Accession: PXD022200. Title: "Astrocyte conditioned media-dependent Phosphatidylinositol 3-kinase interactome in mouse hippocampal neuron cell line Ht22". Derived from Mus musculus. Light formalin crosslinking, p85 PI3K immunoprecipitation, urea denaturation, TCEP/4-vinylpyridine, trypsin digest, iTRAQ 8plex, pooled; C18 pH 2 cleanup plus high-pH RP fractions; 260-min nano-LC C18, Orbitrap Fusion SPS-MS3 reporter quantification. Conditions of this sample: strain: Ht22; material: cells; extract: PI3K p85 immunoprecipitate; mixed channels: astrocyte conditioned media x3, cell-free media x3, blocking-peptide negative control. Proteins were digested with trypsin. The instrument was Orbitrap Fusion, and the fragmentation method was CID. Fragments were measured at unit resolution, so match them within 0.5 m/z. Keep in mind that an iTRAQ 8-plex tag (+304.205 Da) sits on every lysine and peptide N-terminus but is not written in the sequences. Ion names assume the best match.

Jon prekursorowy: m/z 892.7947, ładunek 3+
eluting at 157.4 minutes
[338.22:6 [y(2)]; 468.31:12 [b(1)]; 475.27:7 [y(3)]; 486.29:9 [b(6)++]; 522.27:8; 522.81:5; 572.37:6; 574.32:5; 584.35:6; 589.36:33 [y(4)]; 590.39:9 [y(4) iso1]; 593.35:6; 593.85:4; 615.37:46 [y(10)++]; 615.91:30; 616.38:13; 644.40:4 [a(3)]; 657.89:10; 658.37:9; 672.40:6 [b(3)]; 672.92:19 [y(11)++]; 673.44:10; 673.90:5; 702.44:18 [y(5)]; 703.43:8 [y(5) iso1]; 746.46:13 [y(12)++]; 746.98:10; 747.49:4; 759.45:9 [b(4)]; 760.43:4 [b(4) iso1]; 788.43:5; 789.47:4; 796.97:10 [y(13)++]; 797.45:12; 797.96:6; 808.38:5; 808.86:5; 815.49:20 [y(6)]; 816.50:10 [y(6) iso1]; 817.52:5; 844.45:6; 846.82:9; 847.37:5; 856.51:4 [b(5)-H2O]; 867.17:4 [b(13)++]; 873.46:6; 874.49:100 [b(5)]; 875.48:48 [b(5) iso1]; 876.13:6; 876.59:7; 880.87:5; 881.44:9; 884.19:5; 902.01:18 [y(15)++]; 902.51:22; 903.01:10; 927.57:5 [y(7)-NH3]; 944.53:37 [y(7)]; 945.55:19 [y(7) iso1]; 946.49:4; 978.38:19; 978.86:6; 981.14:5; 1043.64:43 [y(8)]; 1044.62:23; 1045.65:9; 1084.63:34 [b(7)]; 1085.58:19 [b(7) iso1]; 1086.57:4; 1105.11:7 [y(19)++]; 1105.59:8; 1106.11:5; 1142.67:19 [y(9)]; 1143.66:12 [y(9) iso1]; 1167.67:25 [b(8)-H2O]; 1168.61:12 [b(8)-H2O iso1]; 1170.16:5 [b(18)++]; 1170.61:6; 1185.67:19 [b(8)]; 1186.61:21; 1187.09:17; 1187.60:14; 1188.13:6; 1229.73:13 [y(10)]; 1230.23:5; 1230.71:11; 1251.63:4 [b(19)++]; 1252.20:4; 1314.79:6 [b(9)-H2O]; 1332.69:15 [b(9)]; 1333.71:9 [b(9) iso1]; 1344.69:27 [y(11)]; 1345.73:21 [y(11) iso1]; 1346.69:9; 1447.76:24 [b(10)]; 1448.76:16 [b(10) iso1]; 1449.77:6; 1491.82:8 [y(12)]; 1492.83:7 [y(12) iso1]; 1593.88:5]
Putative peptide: YGFSDPLTFN[+0.9840]SVVELINHYR - 0.99
Chemical formula: C117[13C]7H182N29[15N]O36
Explained intensity: 64%
Bond coverage: 18 of 19
Organism: Mus musculus
Residues the ladder does not order: G2-F3